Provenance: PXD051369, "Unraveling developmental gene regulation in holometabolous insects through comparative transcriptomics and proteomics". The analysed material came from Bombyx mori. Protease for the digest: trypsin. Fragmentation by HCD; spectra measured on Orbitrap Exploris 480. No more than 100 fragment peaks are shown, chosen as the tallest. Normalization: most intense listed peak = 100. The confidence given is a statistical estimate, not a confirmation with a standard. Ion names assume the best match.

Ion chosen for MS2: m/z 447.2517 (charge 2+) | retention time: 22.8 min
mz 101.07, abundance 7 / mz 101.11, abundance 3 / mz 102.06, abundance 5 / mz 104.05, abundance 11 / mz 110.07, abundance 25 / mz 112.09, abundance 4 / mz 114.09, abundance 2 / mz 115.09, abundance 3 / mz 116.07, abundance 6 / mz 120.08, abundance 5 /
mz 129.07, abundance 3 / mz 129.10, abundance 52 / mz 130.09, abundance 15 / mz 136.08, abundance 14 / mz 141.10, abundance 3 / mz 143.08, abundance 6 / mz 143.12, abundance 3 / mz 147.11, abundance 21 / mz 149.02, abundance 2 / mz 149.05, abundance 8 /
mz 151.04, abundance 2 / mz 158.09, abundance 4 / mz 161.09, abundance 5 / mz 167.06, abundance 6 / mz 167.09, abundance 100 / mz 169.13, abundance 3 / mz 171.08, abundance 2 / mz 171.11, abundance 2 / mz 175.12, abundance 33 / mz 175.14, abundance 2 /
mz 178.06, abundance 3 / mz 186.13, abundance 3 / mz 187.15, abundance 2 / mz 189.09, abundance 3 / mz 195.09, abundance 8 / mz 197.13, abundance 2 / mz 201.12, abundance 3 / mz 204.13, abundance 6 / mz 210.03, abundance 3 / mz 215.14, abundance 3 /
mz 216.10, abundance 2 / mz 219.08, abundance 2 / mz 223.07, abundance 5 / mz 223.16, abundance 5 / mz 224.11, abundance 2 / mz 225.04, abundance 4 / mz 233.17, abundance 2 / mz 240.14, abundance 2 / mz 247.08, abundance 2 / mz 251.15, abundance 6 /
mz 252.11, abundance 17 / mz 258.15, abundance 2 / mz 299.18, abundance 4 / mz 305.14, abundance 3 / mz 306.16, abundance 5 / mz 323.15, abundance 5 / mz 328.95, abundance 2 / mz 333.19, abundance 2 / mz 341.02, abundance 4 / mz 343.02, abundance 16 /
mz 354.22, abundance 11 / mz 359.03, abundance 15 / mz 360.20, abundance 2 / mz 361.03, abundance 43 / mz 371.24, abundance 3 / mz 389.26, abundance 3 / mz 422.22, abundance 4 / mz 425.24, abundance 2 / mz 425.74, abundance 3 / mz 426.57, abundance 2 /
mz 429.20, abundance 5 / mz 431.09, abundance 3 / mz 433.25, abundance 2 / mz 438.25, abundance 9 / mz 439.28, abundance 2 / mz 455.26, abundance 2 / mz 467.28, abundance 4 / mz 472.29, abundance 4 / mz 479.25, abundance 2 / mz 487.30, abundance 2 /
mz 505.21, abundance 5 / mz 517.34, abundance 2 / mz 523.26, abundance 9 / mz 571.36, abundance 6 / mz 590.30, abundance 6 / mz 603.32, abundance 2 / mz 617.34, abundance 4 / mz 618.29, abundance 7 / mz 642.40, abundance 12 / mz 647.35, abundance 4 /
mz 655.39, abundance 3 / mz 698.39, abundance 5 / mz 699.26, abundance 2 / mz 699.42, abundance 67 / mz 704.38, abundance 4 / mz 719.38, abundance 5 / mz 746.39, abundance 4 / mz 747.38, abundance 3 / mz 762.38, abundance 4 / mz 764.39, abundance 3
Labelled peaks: a(1) at 167.09; y(7) at 699.42; y(1) at 175.12; imm H at 110.07; b(2) at 252.11; y(6) at 642.40; y(3)-NH3 at 354.22; prec-H2O++ at 438.25; b(5) at 523.26; int. GA-CO at 101.07; y(5) at 571.36; b(3) at 323.15; b(7) at 719.38; imm R-NH3 at 112.09; b(4) at 422.22; y(4) at 472.29; y(1)-NH3 at 158.09; b(3)-H2O at 305.14; int. AV-CO at 143.12; int. PV-CO at 169.13; y(3) at 371.24; int. GA at 129.07; int. VT at 201.12; b(7)++ at 360.20; y(4)-NH3 at 455.26; a(2) at 224.11; int. AV at 171.11; int. PV at 197.13
Call: H(+57.02)GAVTPVR (prob. 75%) / (+57.02)-HGAVTPVR (prob. 15%)
The site of the modification is ambiguous.
Observed mass: 892.489 Da